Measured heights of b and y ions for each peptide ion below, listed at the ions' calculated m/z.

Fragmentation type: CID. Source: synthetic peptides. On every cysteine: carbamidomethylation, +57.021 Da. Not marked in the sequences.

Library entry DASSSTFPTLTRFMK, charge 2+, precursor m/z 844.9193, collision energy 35
278.153=10[y2] 361.135=10[b4] 425.222=40[y3] 497.281=30[y8(2+)] 549.215=30[b6]
570.815=60[y9(2+)] 581.323=40[y4] 621.339=40[y10(2+)] 632.812=40[b12(2+)] 664.855=60[y11(2+)]
682.370=100[y5] 696.284=170[b7] 706.346=20[b13(2+)] 708.371=120[y12(2+)] 751.887=130[y13(2+)]
771.867=40[b14(2+)] 787.406=490[y14(2+)] 793.336=20[b8] 795.455=60[y6] 896.502=40[y7]
993.555=1000[y8] 1007.468=20[b10] 1140.623=260[y9] 1241.671=90[y10] 1264.617=30[b12]
1328.703=30[y11] 1411.685=40[b13] 1415.735=30[y12] 1542.726=70[b14]

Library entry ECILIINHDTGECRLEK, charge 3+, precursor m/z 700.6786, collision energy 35
273.174=30[y4(2+)] 290.081=60[b2] 353.189=50[y5(2+)] 403.165=70[b3] 496.745=390[y8(2+)]
516.249=40[b4] 545.341=10[y4] 554.259=130[y9(2+)] 554.776=60[b9(2+)] 622.788=80[y10(2+)]
629.333=40[b5] 679.810=350[y11(2+)] 736.352=1000[y12(2+)] 742.417=20[b6] 792.894=890[y13(2+)]
849.436=830[y14(2+)] 891.435=20[y7] 905.978=510[y15(2+)] 912.940=30[b15(2+)] 977.461=80[b16(2+)]
985.993=10[y16(2+)] 992.483=40[y8] 993.519=30[b8] 1107.510=10[y9] 1108.546=40[b9]

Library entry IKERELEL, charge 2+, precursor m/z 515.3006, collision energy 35
242.186=50[b2] 261.145=10[y2] 371.229=50[b3] 385.232=70[b6(2+)] 449.753=1000[b7(2+)]
458.759=580[y7(2+)] 527.330=20[b4] 656.373=60[b5] 659.372=90[y5] 769.457=190[b6]
788.415=440[y6] 898.499=90[b7] 916.510=40[y7]

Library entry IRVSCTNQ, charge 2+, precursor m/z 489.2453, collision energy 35
147.076=180[y1] 228.650=20[b4(2+)] 261.119=240[y2] 270.192=510[b2] 362.167=280[y3]
369.261=110[b3] 416.211=370[b7(2+)] 432.703=240[y7(2+)] 456.293=440[b4] 522.198=170[y4]
609.230=110[y5] 616.324=300[b5] 708.298=510[y6] 717.371=460[b6] 831.414=1000[b7]
864.399=10[y7]

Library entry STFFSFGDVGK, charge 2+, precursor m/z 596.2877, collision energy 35
189.087=80[b2] 204.134=80[y2] 303.203=80[y3] 336.155=130[b3] 418.230=80[y4]
475.251=310[y5] 483.224=250[b4] 502.248=1000[y9(2+)] 552.772=160[y10(2+)] 570.256=170[b5]
622.320=370[y6] 709.352=900[y7] 717.324=100[b6] 774.346=40[b7] 856.420=880[y8]
889.373=90[b8] 988.441=160[b9] 1003.488=730[y9] 1045.463=40[b10]

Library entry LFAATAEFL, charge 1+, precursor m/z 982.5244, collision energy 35
403.234=10[b4] 408.213=10[y3] 504.282=60[b5] 575.319=120[b6] 580.298=80[y5]
651.335=60[y6] 704.361=520[b7] 722.372=110[y7] 851.430=1000[b8] 869.440=20[y8]

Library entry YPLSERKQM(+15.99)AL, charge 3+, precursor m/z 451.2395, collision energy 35
261.123=70[b2] 374.207=30[b3] 381.718=30[y6(2+)] 489.755=110[y8(2+)] 546.298=650[y9(2+)]
575.290=10[b9(2+)] 594.824=1000[y10(2+)] 610.808=20[b10(2+)]

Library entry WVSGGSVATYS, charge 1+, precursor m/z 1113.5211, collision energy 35
370.161=36[y3] 441.198=91[y4] 487.230=36[b5] 540.266=36[y5] 574.262=55[b6]
627.298=109[y6] 673.330=200[b7] 684.320=18[y7] 741.341=55[y8] 744.367=255[b8]
828.373=364[y9] 845.415=218[b9] 927.442=18[y10] 1008.479=1000[b10]

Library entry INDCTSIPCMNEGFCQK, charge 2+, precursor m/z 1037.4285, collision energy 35
582.270=10[y4] 639.292=20[y5] 691.272=20[b6] 768.334=40[y6] 786.336=80[y13(2+)]
804.356=120[b7] 882.377=20[y7] 923.865=20[y15(2+)] 1270.501=1000[y10] 1306.522=20[b11]
1383.585=40[y11] 1435.565=10[b12] 1470.617=30[y12] 1639.655=10[b14]

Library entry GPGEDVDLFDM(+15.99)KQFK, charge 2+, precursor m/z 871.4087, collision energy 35
294.181=90[y2] 341.146=100[b4] 422.240=130[y3] 456.173=240[b5] 480.236=40[y7(2+)]
536.778=160[y8(2+)] 550.335=120[y4] 555.241=160[b6] 594.292=30[y9(2+)] 643.826=130[y10(2+)]
660.792=20[b12(2+)] 670.268=490[b7] 697.370=860[y5] 701.340=140[y11(2+)] 724.822=100[b13(2+)]
765.861=240[y12(2+)] 783.352=220[b8] 794.372=400[y13(2+)] 798.356=180[b14(2+)] 812.397=570[y6]
842.898=160[y14(2+)] 930.420=170[b9] 959.466=640[y7] 1045.447=710[b10] 1072.550=1000[y8]
1187.577=790[y9] 1192.483=50[b11] 1286.645=420[y10] 1320.578=190[b12] 1401.672=210[y11]
1448.636=120[b13] 1530.714=20[y12] 1587.736=80[y13] 1595.705=80[b14]

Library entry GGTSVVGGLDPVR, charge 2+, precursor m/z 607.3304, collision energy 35
216.098=20[b3] 371.240=270[y3] 402.198=160[b5] 406.735=20[y8(2+)] 456.269=20[y9(2+)]
486.267=410[y4] 499.785=50[y10(2+)] 501.267=330[b6] 550.309=100[y11(2+)] 558.288=180[b7]
578.820=50[y12(2+)] 599.351=90[y5] 656.373=280[y6] 713.394=1000[y7] 728.394=170[b9]
812.462=1000[y8] 843.421=250[b10] 911.531=80[y9] 1039.542=40[b12]